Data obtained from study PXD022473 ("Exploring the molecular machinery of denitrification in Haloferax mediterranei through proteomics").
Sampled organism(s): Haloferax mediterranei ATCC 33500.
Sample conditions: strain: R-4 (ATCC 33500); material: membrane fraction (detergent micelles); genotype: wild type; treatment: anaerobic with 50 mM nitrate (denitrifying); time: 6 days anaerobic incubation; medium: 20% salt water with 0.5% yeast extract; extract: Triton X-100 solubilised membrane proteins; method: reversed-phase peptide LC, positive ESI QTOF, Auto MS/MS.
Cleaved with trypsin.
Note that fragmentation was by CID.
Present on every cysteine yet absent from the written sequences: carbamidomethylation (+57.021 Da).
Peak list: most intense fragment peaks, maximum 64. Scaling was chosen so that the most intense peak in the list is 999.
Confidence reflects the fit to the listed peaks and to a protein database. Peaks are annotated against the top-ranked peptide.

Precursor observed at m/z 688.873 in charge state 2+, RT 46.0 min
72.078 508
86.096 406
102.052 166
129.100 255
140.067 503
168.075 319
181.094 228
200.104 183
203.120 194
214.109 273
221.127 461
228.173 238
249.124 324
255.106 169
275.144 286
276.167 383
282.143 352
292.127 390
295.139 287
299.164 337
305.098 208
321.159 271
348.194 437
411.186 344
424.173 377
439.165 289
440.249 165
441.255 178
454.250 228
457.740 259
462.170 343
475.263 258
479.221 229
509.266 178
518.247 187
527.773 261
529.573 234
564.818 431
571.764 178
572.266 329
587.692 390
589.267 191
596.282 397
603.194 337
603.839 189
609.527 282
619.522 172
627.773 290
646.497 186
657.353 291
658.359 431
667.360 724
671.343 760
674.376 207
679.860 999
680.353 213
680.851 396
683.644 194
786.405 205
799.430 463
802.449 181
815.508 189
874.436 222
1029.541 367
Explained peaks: 671.343 y6; 799.430 y7; 1029.541 y9; 564.818 y10^2+; 249.124 b2; 348.194 b3; 441.255 y4-H2O; 221.127 a2; 679.860 p-H2O^2+; 680.353 p-NH3^2+; 440.249 internal VKPD; 72.078 imm(V)
Top hit: TFVMVKPDGVQR
Confidence in the match: probable, 90%
Matched intensity: 27% | Bonds covered: 4 of 11 | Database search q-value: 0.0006 | Protein match: Nucleoside diphosphate kinase (ndk, I3R868) | Organism: Haloferax mediterranei